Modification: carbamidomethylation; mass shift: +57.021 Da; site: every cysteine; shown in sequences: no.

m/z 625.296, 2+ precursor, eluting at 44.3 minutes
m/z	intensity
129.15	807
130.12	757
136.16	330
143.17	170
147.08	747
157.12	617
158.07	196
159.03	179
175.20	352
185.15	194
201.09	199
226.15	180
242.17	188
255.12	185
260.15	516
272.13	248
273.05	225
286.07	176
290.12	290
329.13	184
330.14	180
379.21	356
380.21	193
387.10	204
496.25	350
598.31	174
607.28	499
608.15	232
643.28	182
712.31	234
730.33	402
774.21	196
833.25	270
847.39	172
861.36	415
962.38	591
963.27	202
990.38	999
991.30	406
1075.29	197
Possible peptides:
  DRDQAGSMELK, probability 0.99
Modified residues: none | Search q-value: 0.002 | Protein match: Sulfate adenylyltransferase subunit 2 (cysD, Q8X7X4) | Location: 286-296 | Peptide ends: one end was not made by the enzyme
What each peak is: b9 at 990.38; y1-H2O at 129.15; y1 at 147.08; y2 at 260.15; y5 at 607.28; b8 at 861.36; b9 isotope at 991.30; b7 at 730.33; b2 at 272.13; b7-H2O at 712.31; y5 isotope at 608.15; b3 at 387.10; y2-H2O at 242.17; b2-NH3 at 255.12; b6 at 643.28

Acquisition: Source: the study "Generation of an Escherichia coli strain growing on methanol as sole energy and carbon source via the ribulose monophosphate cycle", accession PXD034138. The sample was taken from Escherichia coli. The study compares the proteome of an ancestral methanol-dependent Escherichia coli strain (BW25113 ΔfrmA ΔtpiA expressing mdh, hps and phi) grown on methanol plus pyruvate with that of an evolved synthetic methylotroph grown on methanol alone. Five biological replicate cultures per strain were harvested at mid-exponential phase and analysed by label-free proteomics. Sample conditions: material: cells. The digest was prepared with trypsin. Data acquired on Orbitrap Fusion Lumos. Expect fragment mass errors of up to 0.5 m/z.